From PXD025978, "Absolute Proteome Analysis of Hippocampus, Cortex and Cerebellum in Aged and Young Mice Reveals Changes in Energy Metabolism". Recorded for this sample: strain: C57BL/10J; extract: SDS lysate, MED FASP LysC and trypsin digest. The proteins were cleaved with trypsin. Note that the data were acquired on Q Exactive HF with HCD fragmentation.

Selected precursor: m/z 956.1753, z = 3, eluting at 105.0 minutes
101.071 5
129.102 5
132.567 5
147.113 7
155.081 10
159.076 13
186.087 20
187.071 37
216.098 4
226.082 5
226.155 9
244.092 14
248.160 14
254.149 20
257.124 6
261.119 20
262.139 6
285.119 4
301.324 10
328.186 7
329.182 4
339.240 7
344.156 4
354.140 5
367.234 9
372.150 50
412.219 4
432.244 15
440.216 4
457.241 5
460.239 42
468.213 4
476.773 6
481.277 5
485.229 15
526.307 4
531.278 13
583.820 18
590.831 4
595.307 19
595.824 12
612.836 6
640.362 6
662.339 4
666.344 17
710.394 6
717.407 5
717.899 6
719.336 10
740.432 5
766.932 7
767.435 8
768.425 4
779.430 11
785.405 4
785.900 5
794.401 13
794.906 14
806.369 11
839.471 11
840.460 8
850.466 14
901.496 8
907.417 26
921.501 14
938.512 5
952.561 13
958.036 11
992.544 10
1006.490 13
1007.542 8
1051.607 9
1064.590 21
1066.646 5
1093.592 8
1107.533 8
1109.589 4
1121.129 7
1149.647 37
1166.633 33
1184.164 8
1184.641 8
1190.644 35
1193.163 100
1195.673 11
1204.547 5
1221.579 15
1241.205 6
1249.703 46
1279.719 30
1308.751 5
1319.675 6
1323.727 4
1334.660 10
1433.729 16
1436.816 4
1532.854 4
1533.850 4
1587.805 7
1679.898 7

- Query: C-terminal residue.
  It is lysine (K).

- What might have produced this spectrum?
  GPGLQRMVLVDLPGVINTVTSGMAPDTK 99%

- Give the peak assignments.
  Imm-Q = 101.071, y1-H2O = 129.102, y1 = 147.113, b2 = 155.081, y2 = 248.160, internal PGV = 254.149, internal LVD = 328.186, internal INT = 329.182, internal LPGV = 367.234, y4 = 460.239, b9 2+ = 476.773, internal PGVIN = 481.277, b10 2+ = 526.307, y5 = 531.278, b11 2+ = 583.820, b12 2+ = 640.362, y7 = 719.336, b15 2+ = 766.932, b15 2+ 13C = 767.435, y16-H2O 2+ = 785.405, y16-H2O 2+ 13C = 785.900, y16 2+ = 794.401, y16 2+ 13C = 794.906, y8 = 806.369, y9 = 907.417, y10 = 1006.490, b10 = 1051.607, y11 = 1107.533, b11 = 1166.633, y12-NH3 = 1204.547, y12 = 1221.579, b12 = 1279.719, y13 = 1334.660, y14 = 1433.729, b15 = 1532.854, b15 13C = 1533.850, y16 = 1587.805

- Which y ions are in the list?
  y1, y2, y4, y5, y7, y8, y9, y10, y11, y12, y13, y14 and y16.